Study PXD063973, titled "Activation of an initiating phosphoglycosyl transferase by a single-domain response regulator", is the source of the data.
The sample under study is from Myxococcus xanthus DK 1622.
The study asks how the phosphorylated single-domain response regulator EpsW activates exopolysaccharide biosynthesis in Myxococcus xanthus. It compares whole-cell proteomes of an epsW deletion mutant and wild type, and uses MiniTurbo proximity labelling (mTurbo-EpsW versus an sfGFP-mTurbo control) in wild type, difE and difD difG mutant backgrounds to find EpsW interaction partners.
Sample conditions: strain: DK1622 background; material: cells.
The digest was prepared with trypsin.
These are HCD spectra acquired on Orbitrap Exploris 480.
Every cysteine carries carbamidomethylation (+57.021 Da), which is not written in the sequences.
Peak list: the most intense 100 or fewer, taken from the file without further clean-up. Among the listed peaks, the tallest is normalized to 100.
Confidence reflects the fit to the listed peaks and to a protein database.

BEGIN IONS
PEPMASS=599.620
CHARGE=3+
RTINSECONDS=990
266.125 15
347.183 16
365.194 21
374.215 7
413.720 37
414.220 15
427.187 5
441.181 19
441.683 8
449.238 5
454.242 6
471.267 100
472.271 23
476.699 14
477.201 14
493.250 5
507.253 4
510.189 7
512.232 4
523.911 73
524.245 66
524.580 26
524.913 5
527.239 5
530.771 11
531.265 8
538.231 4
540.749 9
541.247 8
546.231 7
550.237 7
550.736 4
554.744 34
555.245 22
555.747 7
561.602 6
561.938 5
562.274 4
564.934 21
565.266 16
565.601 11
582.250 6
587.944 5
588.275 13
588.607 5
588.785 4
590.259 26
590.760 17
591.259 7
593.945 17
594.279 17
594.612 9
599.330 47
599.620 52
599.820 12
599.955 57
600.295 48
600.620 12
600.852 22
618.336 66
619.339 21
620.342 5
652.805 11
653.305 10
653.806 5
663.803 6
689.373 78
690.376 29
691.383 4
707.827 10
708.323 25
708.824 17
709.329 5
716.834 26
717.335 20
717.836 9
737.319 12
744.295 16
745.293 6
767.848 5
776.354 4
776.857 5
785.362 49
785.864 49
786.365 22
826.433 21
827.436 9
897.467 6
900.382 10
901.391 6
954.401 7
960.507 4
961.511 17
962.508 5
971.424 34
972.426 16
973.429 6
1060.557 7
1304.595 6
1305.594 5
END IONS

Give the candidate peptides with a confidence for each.
NIHQEDYAHAFPGAAR
Est. probability: 0.99
Not ruled out: none

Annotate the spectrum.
{"471.267": "y5", "689.373": "y7", "523.911": "y14+++", "524.245": "y14+++ iso1", "618.336": "y6", "599.955": "p+++ iso1", "599.620": "p+++", "785.864": "y14++ iso1", "785.362": "y14++", "600.295": "p+++ iso2", "413.720": "y8++", "554.744": "b9++", "971.424": "b8", "690.376": "y7 iso1", "524.580": "y14+++ iso2", "716.834": "y13++", "590.259": "b10++", "708.323": "y13-NH3++", "472.271": "y5 iso1", "786.365": "y14++ iso2", "555.245": "b9++ iso1", "619.339": "y6 iso1", "826.433": "y8", "365.194": "b3", "717.335": "y13++ iso1", "593.945": "p-NH3+++", "594.279": "p-NH3+++ iso1", "590.760": "b10++ iso1", "708.824": "y13-NH3++ iso1", "972.426": "b8 iso1", "347.183": "b3-H2O", "266.125": "int. HQ", "414.220": "y8++ iso1", "588.275": "y11++", "737.319": "b6", "530.771": "y10++", "652.805": "y12++", "707.827": "y13-H2O++", "653.305": "y12++ iso1", "900.382": "b7", "717.836": "y13++ iso2", "594.612": "p-NH3+++ iso2", "827.436": "y8 iso1", "954.401": "b8-NH3", "555.747": "b9++ iso2", "374.215": "y4", "591.259": "b10++ iso2", "546.231": "b9-NH3++", "454.242": "y5-NH3", "1304.595": "y12", "897.467": "y9", "901.391": "b7 iso1", "973.429": "b8 iso2", "663.803": "b11++", "561.602": "y15+++", "709.329": "a6", "524.913": "y14+++ iso3", "449.238": "y9++", "493.250": "b4", "1305.594": "y12 iso1", "767.848": "b14-NH3++", "776.857": "y14-NH3++", "561.938": "y15+++ iso1", "620.342": "y6 iso2", "653.806": "y12++ iso2", "562.274": "y15+++ iso2", "691.383": "y7 iso2", "776.354": "b14++"}